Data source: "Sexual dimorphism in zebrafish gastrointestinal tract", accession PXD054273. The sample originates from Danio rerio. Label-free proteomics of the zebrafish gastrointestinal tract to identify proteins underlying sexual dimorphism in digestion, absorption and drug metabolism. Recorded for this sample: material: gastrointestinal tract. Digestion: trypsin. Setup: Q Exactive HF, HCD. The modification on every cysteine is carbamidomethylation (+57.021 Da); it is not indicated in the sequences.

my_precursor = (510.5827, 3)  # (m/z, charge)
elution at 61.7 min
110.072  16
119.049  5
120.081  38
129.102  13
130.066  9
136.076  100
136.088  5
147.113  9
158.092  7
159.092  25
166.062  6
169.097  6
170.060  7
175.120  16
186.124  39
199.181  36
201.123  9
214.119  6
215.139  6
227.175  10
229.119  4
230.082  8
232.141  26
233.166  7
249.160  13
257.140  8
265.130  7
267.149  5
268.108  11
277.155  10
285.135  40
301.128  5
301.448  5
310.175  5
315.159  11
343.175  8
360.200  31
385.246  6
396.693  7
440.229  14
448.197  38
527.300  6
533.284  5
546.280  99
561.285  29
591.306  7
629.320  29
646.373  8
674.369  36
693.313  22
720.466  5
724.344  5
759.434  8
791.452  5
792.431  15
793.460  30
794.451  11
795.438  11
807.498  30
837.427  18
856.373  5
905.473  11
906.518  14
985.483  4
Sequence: FHYILYM[+15.9949]WQGR - 99%
PTMs: oxidation on M7
Chemical formula: C74H100N18O16S
Calculated mass: 1528.7285 Da
Matched intensity: 66%
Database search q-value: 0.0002
Organism: Danio rerio
Neutral mass: 1528.726 Da
Interpreted peaks:
136.076,imm(Y)
546.280,y4
285.135,b2
448.197,b3
120.081,imm(F)
674.369,b5
199.181,int. IL-CO
360.200,y3
561.285,b4
629.320,y5-CH4SO
232.141,y2
159.092,imm(W)
693.313,y5
837.427,b6
175.120,y1
110.072,imm(H)
249.160,int. YI-CO
227.175,int. IL
277.155,int. YI
343.175,y3-NH3
257.140,a2
646.373,a5
265.130,y4-NH3 2+
158.092,y1-NH3
527.300,int. HYIL
533.284,a4
856.373,y6
301.128,int. HY